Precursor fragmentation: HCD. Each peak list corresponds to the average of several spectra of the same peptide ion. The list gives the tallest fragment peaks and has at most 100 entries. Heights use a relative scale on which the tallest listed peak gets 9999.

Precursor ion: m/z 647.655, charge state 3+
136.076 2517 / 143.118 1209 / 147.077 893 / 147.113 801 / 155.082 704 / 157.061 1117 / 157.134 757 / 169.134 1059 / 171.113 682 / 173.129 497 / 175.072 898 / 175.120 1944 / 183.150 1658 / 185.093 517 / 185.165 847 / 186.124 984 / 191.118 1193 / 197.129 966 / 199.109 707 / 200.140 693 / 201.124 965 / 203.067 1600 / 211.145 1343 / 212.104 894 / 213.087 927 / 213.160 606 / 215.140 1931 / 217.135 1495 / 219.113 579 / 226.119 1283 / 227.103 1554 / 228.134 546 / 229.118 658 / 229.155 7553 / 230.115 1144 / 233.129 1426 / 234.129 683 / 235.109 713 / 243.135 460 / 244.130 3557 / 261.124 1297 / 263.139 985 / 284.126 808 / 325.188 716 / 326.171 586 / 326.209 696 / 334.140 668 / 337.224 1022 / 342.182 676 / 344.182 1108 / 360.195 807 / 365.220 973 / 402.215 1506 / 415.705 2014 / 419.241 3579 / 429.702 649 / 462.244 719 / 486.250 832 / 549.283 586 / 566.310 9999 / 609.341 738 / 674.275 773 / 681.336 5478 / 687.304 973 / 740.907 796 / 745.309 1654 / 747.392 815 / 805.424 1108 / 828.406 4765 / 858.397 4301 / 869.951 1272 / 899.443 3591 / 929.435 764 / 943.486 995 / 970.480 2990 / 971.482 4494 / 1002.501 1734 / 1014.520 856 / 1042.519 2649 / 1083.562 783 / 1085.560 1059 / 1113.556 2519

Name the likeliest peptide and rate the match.
SDEEGRALLAAFDFPFR (prob. 99%)

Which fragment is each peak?
175.072 a2, 175.120 y1, 191.118 internal-AF-CO, 203.067 b2, 219.113 internal-AF, 334.140 internal-AFD, 402.215 y3-NH3, 419.241 y3, 429.702 b8++, 549.283 y4-NH3, 566.310 y4, 674.275 b6, 681.336 y5, 740.907 y13++, 745.309 b7, 805.424 y14++, 828.406 y6, 858.397 b8, 869.951 y15++, 899.443 y7, 943.486 a9, 970.480 y8, 971.482 b9, 1014.520 a10, 1042.519 b10, 1083.562 y9, 1085.560 a11, 1113.556 b11

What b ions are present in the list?
b2, b6, b7, b8, b9, b10 and b11.

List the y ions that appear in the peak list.
y1, y3, y4, y5, y6, y7, y8, y9, y13, y14 and y15.

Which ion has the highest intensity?
m/z 566.310 represents y4, namely the last 4 residues (FPFR), charge 1+.

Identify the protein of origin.
Large ribosomal subunit protein uL5 (rplE, P62399), residues 162 to 178.